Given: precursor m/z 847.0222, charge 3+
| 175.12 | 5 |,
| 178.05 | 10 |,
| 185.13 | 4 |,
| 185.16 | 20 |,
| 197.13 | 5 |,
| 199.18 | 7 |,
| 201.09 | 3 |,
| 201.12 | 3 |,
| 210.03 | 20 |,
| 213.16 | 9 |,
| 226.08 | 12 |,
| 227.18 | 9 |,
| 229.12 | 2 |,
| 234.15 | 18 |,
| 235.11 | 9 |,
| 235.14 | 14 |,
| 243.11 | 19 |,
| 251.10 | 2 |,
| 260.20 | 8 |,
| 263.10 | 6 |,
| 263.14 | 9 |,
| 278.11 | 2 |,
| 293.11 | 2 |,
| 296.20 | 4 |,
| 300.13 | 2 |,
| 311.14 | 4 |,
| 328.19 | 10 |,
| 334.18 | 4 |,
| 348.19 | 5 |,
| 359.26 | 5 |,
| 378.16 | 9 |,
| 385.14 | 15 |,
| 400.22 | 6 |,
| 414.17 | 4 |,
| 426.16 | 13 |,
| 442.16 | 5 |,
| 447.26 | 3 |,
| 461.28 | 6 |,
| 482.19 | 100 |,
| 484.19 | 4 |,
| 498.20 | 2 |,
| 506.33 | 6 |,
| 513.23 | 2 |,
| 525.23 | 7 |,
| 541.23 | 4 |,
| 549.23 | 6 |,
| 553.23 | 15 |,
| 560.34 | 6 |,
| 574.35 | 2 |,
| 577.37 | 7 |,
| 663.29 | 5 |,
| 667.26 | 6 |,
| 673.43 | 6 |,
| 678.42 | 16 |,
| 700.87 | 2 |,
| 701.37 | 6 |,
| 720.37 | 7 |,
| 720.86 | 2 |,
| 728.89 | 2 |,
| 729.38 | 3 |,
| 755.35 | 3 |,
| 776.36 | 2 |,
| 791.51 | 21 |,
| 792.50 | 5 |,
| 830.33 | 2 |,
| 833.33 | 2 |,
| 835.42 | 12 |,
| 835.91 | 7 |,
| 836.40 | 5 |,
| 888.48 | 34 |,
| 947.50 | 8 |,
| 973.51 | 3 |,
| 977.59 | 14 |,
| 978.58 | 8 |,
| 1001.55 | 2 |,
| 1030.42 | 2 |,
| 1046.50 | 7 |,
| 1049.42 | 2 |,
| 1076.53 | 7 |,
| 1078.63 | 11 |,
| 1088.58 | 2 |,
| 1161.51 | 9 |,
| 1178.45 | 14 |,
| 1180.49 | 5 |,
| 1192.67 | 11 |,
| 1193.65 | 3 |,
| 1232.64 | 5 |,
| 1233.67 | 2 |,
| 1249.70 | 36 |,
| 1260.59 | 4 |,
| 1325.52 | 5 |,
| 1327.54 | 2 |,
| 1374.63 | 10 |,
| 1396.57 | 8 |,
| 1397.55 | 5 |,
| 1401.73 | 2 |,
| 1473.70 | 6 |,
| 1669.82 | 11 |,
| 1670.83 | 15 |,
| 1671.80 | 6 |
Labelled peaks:
234.15  y2
385.14  y3
482.19  y4
553.23  y5
667.26  y6
830.33  y7
1030.42  y9
263.14  b2
378.16  b3
541.23  b4
833.33  b6
1049.42  b8
1178.45  b9
1325.52  b10
1396.57  b11
235.14  a2
513.23  a4
442.16  internal-YDY
Proposed peptide: VYDYYETDEFAIAEYNAPC(triox)SK
Estimated probability: 0.70
Alternative assignments: nothing close
Observed mass: 2538.045 Da

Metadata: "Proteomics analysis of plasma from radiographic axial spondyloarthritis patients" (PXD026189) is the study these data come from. The sample originates from Homo sapiens. Conditions of this sample: material: depleted plasma; treatment: adalimumab; clinical group: axial spondyloarthritis, responder. Peptides were produced with trypsin as the protease. Instrument | Q Exactive HF.